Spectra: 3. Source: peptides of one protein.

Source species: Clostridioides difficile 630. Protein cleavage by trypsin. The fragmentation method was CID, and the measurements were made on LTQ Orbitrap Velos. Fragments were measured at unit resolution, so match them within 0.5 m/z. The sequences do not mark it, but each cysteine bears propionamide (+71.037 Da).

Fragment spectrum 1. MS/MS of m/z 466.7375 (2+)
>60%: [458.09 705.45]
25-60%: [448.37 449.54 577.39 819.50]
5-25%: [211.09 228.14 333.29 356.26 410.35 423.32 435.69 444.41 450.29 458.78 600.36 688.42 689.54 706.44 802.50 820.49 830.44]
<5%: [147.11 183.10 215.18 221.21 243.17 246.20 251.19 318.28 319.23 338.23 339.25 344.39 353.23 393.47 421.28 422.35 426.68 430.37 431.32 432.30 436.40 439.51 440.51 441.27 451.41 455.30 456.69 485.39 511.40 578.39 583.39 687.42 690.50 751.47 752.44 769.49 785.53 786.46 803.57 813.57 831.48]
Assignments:
- 147.11: y1
- 228.14: b2
- 246.20: y2
- 333.29: y3
- 338.23: b3-H2O
- 339.25: b3-NH3
- 353.23: y6++
- 356.26: b3
- 410.35: y7++
- 430.37: y4-H2O
- 431.32: y4-NH3
- 448.37: y4
- 458.09: precursor-H2O++
- 485.39: b4
- 577.39: y5
- 578.39: y5 isotope
- 583.39: b5-NH3
- 600.36: b5
- 688.42: y6-NH3
- 705.45: y6
- 706.44: y6 isotope
- 769.49: b7-NH3
- 786.46: b7
- 802.50: y7-NH3
- 803.57: y7-NH3 isotope
- 819.50: y7
- 820.49: y7 isotope
Possible identities:
1) INQEDSVK - 99%

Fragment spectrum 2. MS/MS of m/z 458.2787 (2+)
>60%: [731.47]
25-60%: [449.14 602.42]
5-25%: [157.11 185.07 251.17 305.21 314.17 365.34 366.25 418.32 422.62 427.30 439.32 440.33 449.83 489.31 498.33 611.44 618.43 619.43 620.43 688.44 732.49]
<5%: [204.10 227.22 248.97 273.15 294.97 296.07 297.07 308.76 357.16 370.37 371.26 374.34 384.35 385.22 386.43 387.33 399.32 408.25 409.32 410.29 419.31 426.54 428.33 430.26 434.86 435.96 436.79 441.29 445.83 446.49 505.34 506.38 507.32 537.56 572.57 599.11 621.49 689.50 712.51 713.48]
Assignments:
- 157.11: a2
- 185.07: b2
- 204.10: y2
- 305.21: y3
- 314.17: b3
- 399.32: a4
- 409.32: b4-H2O
- 418.32: y4
- 419.31: y4 isotope
- 427.30: b4
- 428.33: b4 isotope
- 449.14: precursor-H2O++
- 489.31: y5
- 498.33: b5
- 602.42: y6
- 611.44: b6
- 712.51: b7
- 731.47: y7
- 732.49: y7 isotope
Possible identities:
1) ALEIALTGK - 99%

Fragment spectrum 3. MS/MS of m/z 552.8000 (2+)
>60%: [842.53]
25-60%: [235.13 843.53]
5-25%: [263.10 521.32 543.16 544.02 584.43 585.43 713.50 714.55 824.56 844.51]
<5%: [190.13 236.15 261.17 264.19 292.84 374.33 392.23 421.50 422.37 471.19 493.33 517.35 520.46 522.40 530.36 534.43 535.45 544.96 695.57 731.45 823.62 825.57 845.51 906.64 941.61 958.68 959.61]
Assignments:
- 235.13: a2
- 261.17: y2
- 263.10: b2
- 392.23: b3
- 521.32: b4
- 522.40: b4 isotope
- 544.02: precursor-H2O++
- 584.43: y5
- 585.43: y5 isotope
- 713.50: y6
- 714.55: y6 isotope
- 731.45: b6
- 824.56: y7-H2O
- 842.53: y7
- 843.53: y7 isotope
- 844.51: b7
- 845.51: b7 isotope
- 958.68: b8
- 959.61: b8 isotope
Possible identities:
1) YVEEPLINK - 99%

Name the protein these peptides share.
DNA mismatch repair protein MutS (mutS, Q187T6).

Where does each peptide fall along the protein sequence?
ALEIALTGK (48-56), YVEEPLINK (309-317), INQEDSVK (890-897).

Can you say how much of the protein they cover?
26 of 947 residues covered (3%).